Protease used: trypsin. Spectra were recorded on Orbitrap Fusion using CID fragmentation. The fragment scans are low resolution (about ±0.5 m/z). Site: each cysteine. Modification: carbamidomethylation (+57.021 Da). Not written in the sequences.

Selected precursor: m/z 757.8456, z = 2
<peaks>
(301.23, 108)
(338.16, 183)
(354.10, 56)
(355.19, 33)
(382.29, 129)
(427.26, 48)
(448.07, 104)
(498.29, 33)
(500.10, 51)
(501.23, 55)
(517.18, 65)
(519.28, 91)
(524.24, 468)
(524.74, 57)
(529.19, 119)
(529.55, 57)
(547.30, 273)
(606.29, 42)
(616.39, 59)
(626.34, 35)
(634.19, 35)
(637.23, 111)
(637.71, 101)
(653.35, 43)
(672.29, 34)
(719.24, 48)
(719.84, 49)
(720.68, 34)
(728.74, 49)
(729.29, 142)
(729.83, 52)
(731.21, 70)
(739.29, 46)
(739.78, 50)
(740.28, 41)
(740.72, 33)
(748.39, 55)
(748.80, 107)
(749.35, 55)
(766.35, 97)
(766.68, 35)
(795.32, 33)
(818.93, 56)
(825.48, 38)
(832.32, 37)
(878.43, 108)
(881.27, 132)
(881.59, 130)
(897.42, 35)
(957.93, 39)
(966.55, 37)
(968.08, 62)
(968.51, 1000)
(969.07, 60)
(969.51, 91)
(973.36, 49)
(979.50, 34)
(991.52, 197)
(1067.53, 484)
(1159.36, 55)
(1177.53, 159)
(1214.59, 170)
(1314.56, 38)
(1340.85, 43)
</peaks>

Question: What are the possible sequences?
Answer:
1) GAGDFVSDEIWYR (confidence 0.99)

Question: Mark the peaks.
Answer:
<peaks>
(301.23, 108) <b4+>
(338.16, 183) <y2+>
(354.10, 56) <?>
(355.19, 33) <?>
(382.29, 129) <?>
(427.26, 48) <?>
(448.07, 104) <b5+>
(498.29, 33) <?>
(500.10, 51) <?>
(501.23, 55) <?>
(517.18, 65) <?>
(519.28, 91) <a6+>
(524.24, 468) <y3+>
(524.74, 57) <?>
(529.19, 119) <b6-H2O+>
(529.55, 57) <?>
(547.30, 273) <b6+>
(606.29, 42) <a7+>
(616.39, 59) <b7-H2O+>
(626.34, 35) <?>
(634.19, 35) <b7+>
(637.23, 111) <y4+>
(637.71, 101) <?>
(653.35, 43) <?>
(672.29, 34) <?>
(719.24, 48) <?>
(719.84, 49) <?>
(720.68, 34) <?>
(728.74, 49) <?>
(729.29, 142) <y12++>
(729.83, 52) <?>
(731.21, 70) <b8-H2O+>
(739.29, 46) <?>
(739.78, 50) <?>
(740.28, 41) <?>
(740.72, 33) <?>
(748.39, 55) <y5-H2O+>
(748.80, 107) <parent-H2O++>
(749.35, 55) <?>
(766.35, 97) <y5+>
(766.68, 35) <?>
(795.32, 33) <?>
(818.93, 56) <?>
(825.48, 38) <?>
(832.32, 37) <?>
(878.43, 108) <b9+>
(881.27, 132) <y6+>
(881.59, 130) <?>
(897.42, 35) <?>
(957.93, 39) <?>
(966.55, 37) <?>
(968.08, 62) <?>
(968.51, 1000) <y7+>
(969.07, 60) <?>
(969.51, 91) <?>
(973.36, 49) <b10-H2O+>
(979.50, 34) <?>
(991.52, 197) <b10+>
(1067.53, 484) <y8+>
(1159.36, 55) <?>
(1177.53, 159) <b11+>
(1214.59, 170) <y9+>
(1314.56, 38) <?>
(1340.85, 43) <?>
</peaks>

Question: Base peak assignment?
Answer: Identity of m/z 968.51: y7+ - the last 7 residues (SDEIWYR), charge 1+.

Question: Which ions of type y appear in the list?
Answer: y2, y3, y4, y5, y6, y7, y8, y9 and y12.

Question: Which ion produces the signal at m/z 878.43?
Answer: m/z 878.43 is due to b9+, that is, the first 9 residues (GAGDFVSDE), charge 1+.